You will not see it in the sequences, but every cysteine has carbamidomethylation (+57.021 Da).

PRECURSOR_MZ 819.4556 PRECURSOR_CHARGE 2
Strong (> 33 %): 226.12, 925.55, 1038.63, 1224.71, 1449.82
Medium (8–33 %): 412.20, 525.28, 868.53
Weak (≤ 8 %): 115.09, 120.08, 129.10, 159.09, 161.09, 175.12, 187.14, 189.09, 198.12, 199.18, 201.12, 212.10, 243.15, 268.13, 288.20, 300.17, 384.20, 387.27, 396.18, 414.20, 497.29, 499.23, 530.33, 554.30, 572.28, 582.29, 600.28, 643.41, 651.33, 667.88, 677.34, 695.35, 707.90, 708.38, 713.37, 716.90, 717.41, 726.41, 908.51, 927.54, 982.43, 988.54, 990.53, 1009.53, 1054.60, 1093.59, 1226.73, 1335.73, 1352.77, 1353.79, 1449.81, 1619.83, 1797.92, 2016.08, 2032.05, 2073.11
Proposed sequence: TSPQWLGPQIE[Methyl]VIR
ID confidence: probable
Other contenders: none found
Modified residues: methylation on E11; Theoretical neutral mass: 1636.8937 Da; Precursor mass error: +1.8 ppm; Cleavages seen: 11 of 13; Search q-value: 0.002; Measured neutral mass: 1636.897 Da; Residues whose order the peaks leave open: T1-S2, P8-Q9
Marked peaks: y8 (925.55) | internal PQ (226.12) | y10 (1224.71) | y9 (1038.63) | y12 (1449.82) | y7 (868.53) | internal PQW (412.20) | internal PQWL (525.28) | y1 (175.12) | b5 (600.28) | b4 (414.20) | internal PQ-CO (198.12) | y12-NH3++ (716.90) | b6 (713.37) | b6-H2O (695.35) | y4 (530.33) | y11 (1352.77) | y2 (288.20) | imm W (159.09) | y11-H2O++ (667.88) | a5 (572.28) | b3-H2O (268.13) | y3 (387.27) | internal SPQW (499.23) | internal WL (300.17) | y11-NH3 (1335.73) | a2 (161.09) | y8-NH3 (908.51) | b2 (189.09) | b4-H2O (396.18) | y5 (643.41)

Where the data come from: Species sampled: Arabidopsis thaliana. Sample conditions: strain: Col-0; material: root; treatment: biotin 150 µM, 1 h; extract: streptavidin pull-down of biotinylated proteins. Proteins were subjected to digestion with trypsin. Data acquired on Q Exactive HF. Note that fragments of known charge are reported as if singly charged.